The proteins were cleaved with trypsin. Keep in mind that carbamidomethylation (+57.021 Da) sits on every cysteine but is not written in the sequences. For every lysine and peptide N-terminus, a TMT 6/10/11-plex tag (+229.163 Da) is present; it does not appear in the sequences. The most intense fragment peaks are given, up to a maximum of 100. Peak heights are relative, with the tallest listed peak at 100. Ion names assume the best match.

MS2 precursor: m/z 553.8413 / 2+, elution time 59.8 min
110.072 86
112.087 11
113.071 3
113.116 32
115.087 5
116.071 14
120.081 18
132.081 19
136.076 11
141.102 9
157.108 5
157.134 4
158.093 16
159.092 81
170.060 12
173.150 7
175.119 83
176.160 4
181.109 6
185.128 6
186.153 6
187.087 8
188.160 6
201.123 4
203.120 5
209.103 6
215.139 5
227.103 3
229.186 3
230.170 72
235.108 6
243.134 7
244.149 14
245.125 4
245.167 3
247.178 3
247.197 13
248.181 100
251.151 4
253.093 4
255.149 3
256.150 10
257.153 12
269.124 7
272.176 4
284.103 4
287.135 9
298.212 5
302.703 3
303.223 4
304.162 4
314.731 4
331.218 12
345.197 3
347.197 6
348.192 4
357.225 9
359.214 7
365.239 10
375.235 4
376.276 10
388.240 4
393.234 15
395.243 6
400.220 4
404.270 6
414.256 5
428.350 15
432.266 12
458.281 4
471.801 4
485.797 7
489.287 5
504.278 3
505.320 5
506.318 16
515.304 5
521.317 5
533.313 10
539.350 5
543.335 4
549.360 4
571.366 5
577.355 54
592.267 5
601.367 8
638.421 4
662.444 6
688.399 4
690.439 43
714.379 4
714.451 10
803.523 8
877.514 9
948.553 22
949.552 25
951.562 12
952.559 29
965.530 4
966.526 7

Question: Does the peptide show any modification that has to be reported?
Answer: No, none.

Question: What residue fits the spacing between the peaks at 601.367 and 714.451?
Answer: The observed gap, 113.084, agrees with the residue mass of leucine or isoleucine (L/I), 113.084.

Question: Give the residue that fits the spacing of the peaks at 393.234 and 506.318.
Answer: The step is 113.084; leucine or isoleucine (L/I) has residue mass 113.084 and matches it.

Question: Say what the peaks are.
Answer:
| m/z | ion |
|---|---|
| 112.087 | Imm-R-17 |
| 136.076 | Imm-Y |
| 157.108 | y1-18 |
| 158.093 | y1-17 |
| 175.119 | y1 |
| 230.170 | intact tag |
| 257.153 | y4-17^2+ |
| 287.135 | y2-17 |
| 298.212 | internal-LAL |
| 304.162 | y2 |
| 365.239 | a1 |
| 393.234 | b1 |
| 400.220 | y3-17 |
| 506.318 | b2 |
| 549.360 | a3 |
| 577.355 | b3 |
| 601.367 | y5 |
| 662.444 | a4 |
| 690.439 | b4 |
| 714.451 | y6 |
| 803.523 | b5 |

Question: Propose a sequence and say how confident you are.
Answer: YLALIER
Posterior probability: 0.99